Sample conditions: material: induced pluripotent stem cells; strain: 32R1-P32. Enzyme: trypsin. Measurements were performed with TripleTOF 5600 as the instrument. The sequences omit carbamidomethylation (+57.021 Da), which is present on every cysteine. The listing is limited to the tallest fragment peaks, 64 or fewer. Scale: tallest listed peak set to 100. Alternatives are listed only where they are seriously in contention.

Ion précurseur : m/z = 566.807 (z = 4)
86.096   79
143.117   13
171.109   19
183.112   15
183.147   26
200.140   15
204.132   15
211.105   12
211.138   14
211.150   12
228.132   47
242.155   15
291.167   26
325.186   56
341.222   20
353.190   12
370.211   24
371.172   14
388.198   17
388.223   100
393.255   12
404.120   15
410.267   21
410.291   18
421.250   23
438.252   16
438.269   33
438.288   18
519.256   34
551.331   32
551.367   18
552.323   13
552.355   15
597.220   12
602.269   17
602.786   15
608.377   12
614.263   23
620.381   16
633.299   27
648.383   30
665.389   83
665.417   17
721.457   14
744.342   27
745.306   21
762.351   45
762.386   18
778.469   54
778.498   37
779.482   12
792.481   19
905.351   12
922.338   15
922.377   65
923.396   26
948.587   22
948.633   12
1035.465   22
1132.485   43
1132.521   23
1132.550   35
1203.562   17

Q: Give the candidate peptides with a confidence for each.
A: LNLPINIIGLAPLCENMPSGK
ID confidence: 0.99
Runners-up: none

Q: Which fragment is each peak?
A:
ion	m/z
y4	388.223
b6	665.389
imm L/I	86.096
y8	922.377
int. NLP	325.186
b7	778.469
b2	228.132
y7	762.351
y5	519.256
b4	438.269
b6-NH3	648.383
y6	633.299
y7-H2O	744.342
y3	291.167
y4-H2O	370.211
int. PLCEN	614.263
y10	1132.521
b4-NH3	421.250
y9	1035.465
b9	948.587
y7-NH3	745.306
b3	341.222
y11	1203.562
y11^2	602.269
a2	200.140
y2	204.132
int. CEN	404.120
int. PLC	371.172
y8-NH3	905.351
int. PINIIG	608.377
b2-NH3	211.105

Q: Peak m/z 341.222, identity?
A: You are looking at b3 at m/z 341.222, which corresponds to the first 3 residues (LNL), charge 1+.

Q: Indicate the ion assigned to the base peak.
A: Ion: y4. m/z: 388.223. Corresponds to the last 4 residues (PSGK), charge 1+.

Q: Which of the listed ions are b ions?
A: b2, b3, b4, b6, b7 and b9.

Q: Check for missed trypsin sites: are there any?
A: No missed cleavages.